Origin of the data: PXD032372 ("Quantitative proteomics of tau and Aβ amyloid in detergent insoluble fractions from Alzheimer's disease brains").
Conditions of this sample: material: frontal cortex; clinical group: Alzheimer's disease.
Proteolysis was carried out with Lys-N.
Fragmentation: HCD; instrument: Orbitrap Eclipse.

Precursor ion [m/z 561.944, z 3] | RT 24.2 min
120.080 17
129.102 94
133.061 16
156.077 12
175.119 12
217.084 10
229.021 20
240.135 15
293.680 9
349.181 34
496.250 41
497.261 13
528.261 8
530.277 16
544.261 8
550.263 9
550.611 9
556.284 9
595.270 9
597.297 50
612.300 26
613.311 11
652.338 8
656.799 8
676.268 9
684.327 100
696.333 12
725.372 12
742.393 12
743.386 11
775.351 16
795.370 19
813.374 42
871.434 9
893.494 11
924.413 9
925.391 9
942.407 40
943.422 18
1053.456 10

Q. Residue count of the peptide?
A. 14 amino acid residues.

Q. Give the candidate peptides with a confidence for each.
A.
* KEKDIQEESTFSSR (confidence 99%)

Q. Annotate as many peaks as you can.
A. 175.119 [y1], 349.181 [y3], 496.250 [y4], 597.297 [y5], 684.327 [y6], 813.374 [y7], 942.407 [y8], 544.261 [b9^2], 795.370 [y7-H2O], 924.413 [y8-H2O], 925.391 [y8-NH3], 1053.456 [y9-NH3], 240.135 [b2-H2O], 725.372 [b6-NH3], 120.080 [Imm-F]

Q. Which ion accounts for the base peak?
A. That's y6 at m/z 684.327, in other words the last 6 residues (STFSSR), charge 1+.

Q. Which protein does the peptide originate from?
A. Leucine-rich PPR motif-containing protein, mitochondrial (LRPPRC, P42704), residues 64 to 77.